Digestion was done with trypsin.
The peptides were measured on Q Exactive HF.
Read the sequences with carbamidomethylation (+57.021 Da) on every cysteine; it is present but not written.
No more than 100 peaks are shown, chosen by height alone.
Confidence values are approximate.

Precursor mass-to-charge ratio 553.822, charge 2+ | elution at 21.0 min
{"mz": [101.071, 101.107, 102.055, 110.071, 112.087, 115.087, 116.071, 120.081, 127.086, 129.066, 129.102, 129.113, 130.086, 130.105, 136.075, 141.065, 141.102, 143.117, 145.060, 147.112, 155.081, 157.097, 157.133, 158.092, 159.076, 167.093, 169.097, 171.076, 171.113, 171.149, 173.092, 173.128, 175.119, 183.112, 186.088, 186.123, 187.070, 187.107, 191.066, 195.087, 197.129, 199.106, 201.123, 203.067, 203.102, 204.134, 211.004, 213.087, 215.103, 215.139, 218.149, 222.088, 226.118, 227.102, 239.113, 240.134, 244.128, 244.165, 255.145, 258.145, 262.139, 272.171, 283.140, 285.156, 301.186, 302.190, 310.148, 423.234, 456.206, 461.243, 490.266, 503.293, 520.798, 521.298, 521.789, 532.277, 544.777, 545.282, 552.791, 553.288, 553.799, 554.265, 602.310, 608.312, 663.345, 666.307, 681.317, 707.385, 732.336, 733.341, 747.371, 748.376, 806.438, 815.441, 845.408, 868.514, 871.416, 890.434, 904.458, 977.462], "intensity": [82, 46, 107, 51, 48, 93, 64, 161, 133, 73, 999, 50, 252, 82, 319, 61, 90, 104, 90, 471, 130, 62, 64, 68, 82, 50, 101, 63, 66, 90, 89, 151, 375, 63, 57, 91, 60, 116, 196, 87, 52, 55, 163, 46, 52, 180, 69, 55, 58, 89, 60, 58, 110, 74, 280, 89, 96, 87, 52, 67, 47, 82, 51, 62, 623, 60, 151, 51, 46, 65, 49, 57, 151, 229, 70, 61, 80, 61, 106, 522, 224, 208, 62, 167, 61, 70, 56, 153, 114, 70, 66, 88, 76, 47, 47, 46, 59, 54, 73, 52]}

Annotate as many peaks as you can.
147.112  y1 +K
204.134  y2 +G
301.186  y3 +P
868.514  y9
503.293  y10^2+ +H
239.113  b2 +TH
310.148  b3 +A
423.234  b4 +I
608.312  b6 +GQ
707.385  b7 +V
806.438  b8 +V
129.102  y1-H2O
130.086  y1-NH3
186.123  y2-H2O
187.107  y2-NH3
285.156  int(GQV)
101.071  Q immonium
101.107  K immonium
110.071  H immonium
130.105  y1-H2O M+1
302.190  y3 M+1

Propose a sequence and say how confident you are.
THAIGQVVPGK 0.99

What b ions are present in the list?
b2, b3, b4, b6, b7 and b8.